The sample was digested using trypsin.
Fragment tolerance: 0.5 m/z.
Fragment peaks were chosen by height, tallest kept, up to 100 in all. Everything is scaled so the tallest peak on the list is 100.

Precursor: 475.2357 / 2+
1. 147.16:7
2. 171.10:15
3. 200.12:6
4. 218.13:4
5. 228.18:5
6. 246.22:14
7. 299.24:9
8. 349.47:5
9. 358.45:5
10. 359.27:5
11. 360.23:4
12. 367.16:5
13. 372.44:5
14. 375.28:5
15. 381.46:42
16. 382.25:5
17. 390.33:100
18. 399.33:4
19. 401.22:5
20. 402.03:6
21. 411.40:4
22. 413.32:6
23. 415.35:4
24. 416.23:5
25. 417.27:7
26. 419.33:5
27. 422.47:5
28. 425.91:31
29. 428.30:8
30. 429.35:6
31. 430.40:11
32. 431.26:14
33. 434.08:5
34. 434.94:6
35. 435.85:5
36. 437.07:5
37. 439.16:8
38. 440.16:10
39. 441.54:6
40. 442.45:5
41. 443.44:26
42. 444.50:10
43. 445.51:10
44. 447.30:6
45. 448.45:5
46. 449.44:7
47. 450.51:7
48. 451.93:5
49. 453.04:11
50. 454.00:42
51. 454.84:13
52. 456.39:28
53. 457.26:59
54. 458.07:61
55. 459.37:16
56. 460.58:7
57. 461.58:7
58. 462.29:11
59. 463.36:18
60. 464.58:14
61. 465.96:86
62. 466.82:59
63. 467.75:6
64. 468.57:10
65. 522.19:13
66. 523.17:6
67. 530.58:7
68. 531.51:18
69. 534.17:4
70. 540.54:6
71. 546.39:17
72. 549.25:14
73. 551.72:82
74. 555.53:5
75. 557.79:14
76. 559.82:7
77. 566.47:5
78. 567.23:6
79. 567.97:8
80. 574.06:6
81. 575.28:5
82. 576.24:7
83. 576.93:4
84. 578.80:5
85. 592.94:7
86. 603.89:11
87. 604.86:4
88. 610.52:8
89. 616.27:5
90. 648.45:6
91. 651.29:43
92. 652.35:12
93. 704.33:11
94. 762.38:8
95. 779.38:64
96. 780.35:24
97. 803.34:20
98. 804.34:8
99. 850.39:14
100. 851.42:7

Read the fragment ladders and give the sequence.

The precursor at m/z 475.2357, charge 2+, has a neutral mass of 948.457 Da.

Stepping through the y ions from the C-terminus, beginning from water plus a proton (19.018):
y1 147.16: +128.14 = K/Q
y2 246.22: +99.06 = V
y3 375.28: +129.06 = E
y4 522.19: +146.91 = maybe F, or M(+15.99)
y5 651.29: +129.10 = E
y6 779.38: +128.09 = K/Q
y7 850.39: +71.01 = A
From the final y ion to the full peptide (MH+): 99.07 = V

b ions, from the N-terminus, starting at a proton (1.007):
b2 171.10: +170.09 = a gap, perhaps A + V, or G + L/I
b3 299.24: +128.14 = K/Q
b4 428.30: +129.06 = E
b5 575.28: +146.98 = maybe F, or M(+15.99)
b6 704.33: +129.05 = E
b7 803.34: +99.01 = V
From the last b ion to the whole peptide (MH+ - H2O): 128.11 = K/Q

Combined: VA(K/Q)E{146.98}EV(K/Q). These steps give only the mass of each gap.

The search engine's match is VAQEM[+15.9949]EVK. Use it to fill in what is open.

Gap 146.98 -> M[+15.9949] (147.035)
The whole peptide comes to 948.459 Da, against 948.457 measured.

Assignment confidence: 0.99
Peaks accounted for: y1 147.16 | b2 171.10 | y2-H2O 228.18 | y2 246.22 | b3 299.24 | y3 375.28 | y6++ 390.33 | y7++ 425.91 | b4 428.30 | precursor-H2O++ 465.96 | y4 522.19 | b5 575.28 | y5 651.29 | y5 iso1 652.35 | b6 704.33 | y6 779.38 | y6 iso1 780.35 | b7 803.34 | b7 iso1 804.34 | y7 850.39 | y7 iso1 851.42